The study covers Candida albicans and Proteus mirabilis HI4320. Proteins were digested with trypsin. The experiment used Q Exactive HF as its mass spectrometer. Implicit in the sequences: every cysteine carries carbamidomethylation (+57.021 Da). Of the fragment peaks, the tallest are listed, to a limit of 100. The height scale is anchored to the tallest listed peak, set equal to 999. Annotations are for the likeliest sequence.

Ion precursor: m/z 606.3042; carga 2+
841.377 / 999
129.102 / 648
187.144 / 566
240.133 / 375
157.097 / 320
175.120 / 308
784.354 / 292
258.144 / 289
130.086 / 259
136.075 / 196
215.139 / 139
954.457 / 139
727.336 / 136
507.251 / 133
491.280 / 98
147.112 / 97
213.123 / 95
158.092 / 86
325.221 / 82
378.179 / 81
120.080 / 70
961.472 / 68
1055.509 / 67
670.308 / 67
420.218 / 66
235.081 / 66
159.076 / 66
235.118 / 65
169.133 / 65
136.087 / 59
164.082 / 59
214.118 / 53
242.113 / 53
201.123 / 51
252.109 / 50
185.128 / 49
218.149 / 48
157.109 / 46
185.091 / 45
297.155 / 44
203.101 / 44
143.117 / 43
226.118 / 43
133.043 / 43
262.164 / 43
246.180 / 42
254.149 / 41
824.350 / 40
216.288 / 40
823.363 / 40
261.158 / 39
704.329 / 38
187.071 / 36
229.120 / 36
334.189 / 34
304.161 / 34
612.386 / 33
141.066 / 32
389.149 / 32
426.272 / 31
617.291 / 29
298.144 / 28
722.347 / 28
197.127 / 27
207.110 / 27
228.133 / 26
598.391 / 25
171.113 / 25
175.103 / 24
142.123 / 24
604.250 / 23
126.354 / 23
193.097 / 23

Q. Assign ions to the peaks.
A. 175.120 [y1 +R]; 420.218 [y4 +SSA]; 507.251 [y5 +S]; 670.308 [y6 +Y]; 727.336 [y7 +G]; 784.354 [y8 +G]; 841.377 [y9 +G]; 954.457 [y10 +L]; 1055.509 [y11 +T]; 157.097 [b2 +GV]; 258.144 [b3 +T]; 157.109 [y1-18]; 158.092 [y1-17]; 823.363 [y9-18]; 824.350 [y9-17]; 240.133 [b3-18]; 129.102 [a2]; 141.066 [internal SA-18]; 143.117 [internal LG-28]; 159.076 [internal SA]; 171.113 [internal LG]; 187.144 [internal TL-28]; 197.127 [internal TL-18]; 201.123 [internal VT]; 215.139 [internal TL]; 228.133 [internal LGG]; 136.075 [immonium Y]

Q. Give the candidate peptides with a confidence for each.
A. {"GVTLGGGYSSSAR": "near certain, 99%"}

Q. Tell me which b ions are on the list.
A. b2 and b3.

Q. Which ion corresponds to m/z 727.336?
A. m/z 727.336 represents y7, namely the last 7 residues (GYSSSAR), charge 1+.

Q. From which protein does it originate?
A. Outer membrane porin F (A0A1J0CL75, Proteus mirabilis), residues 215 to 227 (shared; other genes: 2).

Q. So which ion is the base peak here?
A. The peak at m/z 841.377 comes from y9, that is, the last 9 residues (GGGYSSSAR), charge 1+.